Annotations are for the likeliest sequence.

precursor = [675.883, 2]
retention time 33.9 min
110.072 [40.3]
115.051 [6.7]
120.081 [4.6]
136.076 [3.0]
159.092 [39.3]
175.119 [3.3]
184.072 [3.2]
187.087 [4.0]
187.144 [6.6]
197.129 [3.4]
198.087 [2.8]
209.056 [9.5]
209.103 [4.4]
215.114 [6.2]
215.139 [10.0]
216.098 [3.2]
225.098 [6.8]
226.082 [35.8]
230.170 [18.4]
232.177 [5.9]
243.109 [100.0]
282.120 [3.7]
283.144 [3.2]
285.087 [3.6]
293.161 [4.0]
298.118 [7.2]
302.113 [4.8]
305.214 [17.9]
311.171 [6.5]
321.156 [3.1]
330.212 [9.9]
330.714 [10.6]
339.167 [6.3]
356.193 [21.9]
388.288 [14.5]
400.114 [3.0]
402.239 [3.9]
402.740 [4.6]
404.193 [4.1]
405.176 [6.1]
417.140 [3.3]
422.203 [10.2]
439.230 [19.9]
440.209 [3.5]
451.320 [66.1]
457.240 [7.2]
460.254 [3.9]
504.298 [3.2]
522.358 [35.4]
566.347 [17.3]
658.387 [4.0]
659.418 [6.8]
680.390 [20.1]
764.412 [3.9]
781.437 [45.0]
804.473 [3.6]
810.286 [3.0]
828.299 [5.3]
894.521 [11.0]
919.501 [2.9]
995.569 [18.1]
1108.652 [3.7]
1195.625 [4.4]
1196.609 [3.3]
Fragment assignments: y1+ +K(+304.21) 451.320, y2+ +D 566.347, y3+ +N 680.390, y4+ +T 781.437, y5+ +I 894.521, y6+ +T 995.569, y7+ +I 1108.652, b2+ +NQ 243.109, b3+ +I 356.193, b4+ +T 457.240, y4-NH3+ 764.412, b2-H2O+ 225.098, b2-NH3+ 226.082, b3-NH3+ 339.167, b4-H2O+ 439.230, a2+ 215.114, int IT-CO 187.144, int IT-H2O 197.129, int TN-H2O 198.087, int IT 215.139, int TN 216.098, cleaved tag 305.214
Putative peptide: NQITITNDK(+304.21) - very strong, 99%
PTMs: a TMTpro tag on K9; Formula: C51[13C]7H100N14[15N]2O20; Theoretical neutral mass: 1349.7475 Da; Bond coverage: 7 of 8; Observed mass: 1349.751 Da; Order not shown by the fragments: N1-Q2

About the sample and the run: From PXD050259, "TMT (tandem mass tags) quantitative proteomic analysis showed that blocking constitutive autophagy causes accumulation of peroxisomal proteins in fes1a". The sample derives from Arabidopsis thaliana. Conditions of this sample: material: seedlings; medium: MS solid medium. The sample was digested using trypsin. Fragmentation by HCD; spectra measured on Q Exactive HF.